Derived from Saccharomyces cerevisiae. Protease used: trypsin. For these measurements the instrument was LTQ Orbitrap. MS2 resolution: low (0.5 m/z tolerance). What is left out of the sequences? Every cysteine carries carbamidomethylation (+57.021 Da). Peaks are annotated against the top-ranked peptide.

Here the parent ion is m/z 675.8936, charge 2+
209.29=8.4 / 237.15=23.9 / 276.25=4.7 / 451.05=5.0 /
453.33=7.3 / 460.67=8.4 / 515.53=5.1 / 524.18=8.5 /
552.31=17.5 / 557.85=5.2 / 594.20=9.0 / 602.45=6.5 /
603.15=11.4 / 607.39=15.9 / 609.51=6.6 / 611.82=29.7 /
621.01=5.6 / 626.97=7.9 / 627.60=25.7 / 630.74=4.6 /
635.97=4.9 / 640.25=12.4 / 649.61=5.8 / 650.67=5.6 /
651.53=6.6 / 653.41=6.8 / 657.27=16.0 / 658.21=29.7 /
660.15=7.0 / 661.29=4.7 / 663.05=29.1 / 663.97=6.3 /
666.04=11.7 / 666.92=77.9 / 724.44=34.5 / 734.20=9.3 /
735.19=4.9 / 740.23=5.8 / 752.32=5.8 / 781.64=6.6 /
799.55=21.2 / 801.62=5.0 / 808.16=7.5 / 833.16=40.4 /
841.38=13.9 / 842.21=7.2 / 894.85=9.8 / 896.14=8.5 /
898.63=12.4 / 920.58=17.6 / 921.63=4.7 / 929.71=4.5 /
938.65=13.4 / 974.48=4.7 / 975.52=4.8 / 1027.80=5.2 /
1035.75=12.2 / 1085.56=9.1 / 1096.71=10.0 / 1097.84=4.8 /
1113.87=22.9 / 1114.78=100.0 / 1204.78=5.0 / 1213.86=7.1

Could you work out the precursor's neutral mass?
Neutral mass: 1349.773 Da; formula: (m/z − 1.00728) × 2.

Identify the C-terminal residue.
K, that is, lysine.

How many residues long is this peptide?
Peptide length = 12 residues.

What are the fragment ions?
627.60: y5, 799.55: y7, 898.63: y8, 1027.80: y9, 1114.78: y10, 557.85: y10++, 1213.86: y11, 607.39: y11++, 237.15: b2, 453.33: b4, 552.31: b5, 724.44: b7, 1085.56: b10, 781.64: y7-H2O, 1096.71: y10-H2O, 841.38: b8-NH3, 209.29: a2, 666.92: p-H2O++, 842.21: b8-NH3 13C, 1097.84: y10-H2O 13C

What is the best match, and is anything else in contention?
HVSEVGDK(+6)LNLK(+6) [near certain, 99%]

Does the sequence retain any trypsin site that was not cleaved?
There are none.

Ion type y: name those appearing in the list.
y5, y7, y8, y9, y10 and y11.

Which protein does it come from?
Serine palmitoyltransferase 2 (LCB2, P40970), residues 514 to 525.

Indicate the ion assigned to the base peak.
Assignment for m/z 1114.78: y10, i.e. the last 10 residues (SEVGDKLNLK), charge 1+.